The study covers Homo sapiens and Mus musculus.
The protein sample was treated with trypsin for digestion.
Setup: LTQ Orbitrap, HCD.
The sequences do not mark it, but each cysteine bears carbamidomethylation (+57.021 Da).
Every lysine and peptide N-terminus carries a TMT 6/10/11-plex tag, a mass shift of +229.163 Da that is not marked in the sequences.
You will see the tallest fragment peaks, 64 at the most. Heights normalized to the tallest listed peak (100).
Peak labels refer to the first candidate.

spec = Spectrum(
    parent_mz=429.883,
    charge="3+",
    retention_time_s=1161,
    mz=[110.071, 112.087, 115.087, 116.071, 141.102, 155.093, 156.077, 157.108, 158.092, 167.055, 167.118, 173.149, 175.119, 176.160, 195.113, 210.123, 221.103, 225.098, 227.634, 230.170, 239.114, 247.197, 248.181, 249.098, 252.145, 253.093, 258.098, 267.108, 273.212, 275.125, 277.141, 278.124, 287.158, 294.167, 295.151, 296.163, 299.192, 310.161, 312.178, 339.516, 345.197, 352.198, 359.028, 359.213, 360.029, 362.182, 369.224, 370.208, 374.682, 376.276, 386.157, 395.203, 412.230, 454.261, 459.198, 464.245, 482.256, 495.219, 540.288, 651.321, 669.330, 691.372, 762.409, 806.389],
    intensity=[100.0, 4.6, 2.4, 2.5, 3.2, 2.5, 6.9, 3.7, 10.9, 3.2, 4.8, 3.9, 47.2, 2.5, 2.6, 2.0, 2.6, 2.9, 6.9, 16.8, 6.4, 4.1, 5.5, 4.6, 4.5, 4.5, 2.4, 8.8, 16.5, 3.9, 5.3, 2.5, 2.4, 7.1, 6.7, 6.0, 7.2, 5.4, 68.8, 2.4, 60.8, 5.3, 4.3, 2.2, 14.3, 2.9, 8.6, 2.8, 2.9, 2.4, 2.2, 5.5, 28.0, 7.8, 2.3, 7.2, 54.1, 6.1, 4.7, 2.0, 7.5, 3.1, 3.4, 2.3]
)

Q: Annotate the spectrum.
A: y1+ +R 175.12, y2+ +H 312.18, y4+ +LD 540.29, y5+ +E 669.33, y6+ +H 806.39, b1+ +N(+0.98) 345.20, b2+ +H 482.26, b3++ +H 310.16, b4++ +E 374.68, y1-H2O+ 157.11, y1-NH3+ 158.09, y2-H2O+ 294.17, y2-NH3+ 295.15, y5-H2O+ 651.32, b2-H2O+ 464.25, a2+ 454.26, internal DH-CO 225.10, internal HE-CO 239.11, internal HE-H2O 249.10, internal DH 253.09, internal HE 267.11, internal HH 275.13, internal HELD 495.22, Imm-H 110.07, Imm-R-NH3 112.09, intact tag 230.17

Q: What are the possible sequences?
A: N(+0.98)HHELDHR, almost certain

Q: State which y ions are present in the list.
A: y1, y2, y4, y5 and y6.

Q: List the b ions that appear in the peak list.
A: b1, b2, b3 and b4.

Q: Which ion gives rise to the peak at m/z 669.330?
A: The peak at m/z 669.330 belongs to y5+, i.e. the last 5 residues (ELDHR), charge 1+.

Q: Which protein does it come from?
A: Transducin-like enhancer protein 3 (TLE3, Q04726, Homo sapiens), residues 185 to 192; number of other genes with the same peptide: 1.